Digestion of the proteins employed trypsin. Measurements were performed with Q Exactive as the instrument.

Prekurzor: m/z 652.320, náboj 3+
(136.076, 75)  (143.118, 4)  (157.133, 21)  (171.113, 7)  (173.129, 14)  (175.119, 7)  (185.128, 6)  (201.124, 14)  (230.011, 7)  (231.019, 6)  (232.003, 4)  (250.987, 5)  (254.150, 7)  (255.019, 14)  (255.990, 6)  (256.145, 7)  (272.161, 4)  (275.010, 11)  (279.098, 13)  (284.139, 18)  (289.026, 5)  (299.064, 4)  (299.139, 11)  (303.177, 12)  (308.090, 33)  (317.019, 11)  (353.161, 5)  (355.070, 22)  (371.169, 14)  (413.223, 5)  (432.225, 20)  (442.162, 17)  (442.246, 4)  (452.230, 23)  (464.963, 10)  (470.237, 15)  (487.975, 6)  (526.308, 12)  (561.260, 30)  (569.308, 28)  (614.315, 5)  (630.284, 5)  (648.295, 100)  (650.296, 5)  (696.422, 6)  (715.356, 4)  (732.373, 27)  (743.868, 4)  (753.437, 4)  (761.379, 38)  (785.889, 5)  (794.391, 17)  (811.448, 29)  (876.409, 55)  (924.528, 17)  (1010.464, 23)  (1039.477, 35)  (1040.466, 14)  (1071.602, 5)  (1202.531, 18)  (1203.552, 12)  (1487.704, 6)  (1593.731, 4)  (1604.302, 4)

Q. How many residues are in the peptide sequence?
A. The peptide has 16 residues.

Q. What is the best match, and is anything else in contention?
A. ALPWSVVYYDLSEEQR
Estimated confidence: very likely, 90%

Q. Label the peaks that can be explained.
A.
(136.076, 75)[Y immonium]  (143.118, 4)[unassigned]  (157.133, 21)[a2]  (171.113, 7)[unassigned]  (173.129, 14)[int(LS-CO)]  (175.119, 7)[y1]  (185.128, 6)[b2]  (201.124, 14)[int(LS)]  (230.011, 7)[unassigned]  (231.019, 6)[unassigned]  (232.003, 4)[unassigned]  (250.987, 5)[unassigned]  (254.150, 7)[unassigned]  (255.019, 14)[unassigned]  (255.990, 6)[unassigned]  (256.145, 7)[int(PW-CO)]  (272.161, 4)[unassigned]  (275.010, 11)[unassigned]  (279.098, 13)[int(YD)]  (284.139, 18)[int(PW)]  (289.026, 5)[unassigned]  (299.064, 4)[unassigned]  (299.139, 11)[unassigned]  (303.177, 12)[y2]  (308.090, 33)[unassigned]  (317.019, 11)[unassigned]  (353.161, 5)[int(PWS-H2O)]  (355.070, 22)[unassigned]  (371.169, 14)[int(PWS)]  (413.223, 5)[unassigned]  (432.225, 20)[y3]  (442.162, 17)[int(YYD)]  (442.246, 4)[unassigned]  (452.230, 23)[unassigned]  (464.963, 10)[unassigned]  (470.237, 15)[int(PWSV)]  (487.975, 6)[unassigned]  (526.308, 12)[unassigned]  (561.260, 30)[y4]  (569.308, 28)[int(PWSVV)]  (614.315, 5)[unassigned]  (630.284, 5)[y5-H2O]  (648.295, 100)[y5]  (650.296, 5)[unassigned]  (696.422, 6)[unassigned]  (715.356, 4)[unassigned]  (732.373, 27)[int(PWSVVY)]  (743.868, 4)[unassigned]  (753.437, 4)[b7]  (761.379, 38)[y6]  (785.889, 5)[unassigned]  (794.391, 17)[unassigned]  (811.448, 29)[unassigned]  (876.409, 55)[y7]  (924.528, 17)[unassigned]  (1010.464, 23)[unassigned]  (1039.477, 35)[y8]  (1040.466, 14)[unassigned]  (1071.602, 5)[unassigned]  (1202.531, 18)[y9]  (1203.552, 12)[unassigned]  (1487.704, 6)[y12]  (1593.731, 4)[unassigned]  (1604.302, 4)[unassigned]

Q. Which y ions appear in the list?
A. y1, y2, y3, y4, y5, y6, y7, y8, y9 and y12.

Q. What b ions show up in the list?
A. b2 and b7.

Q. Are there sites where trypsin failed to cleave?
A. No missed cleavages.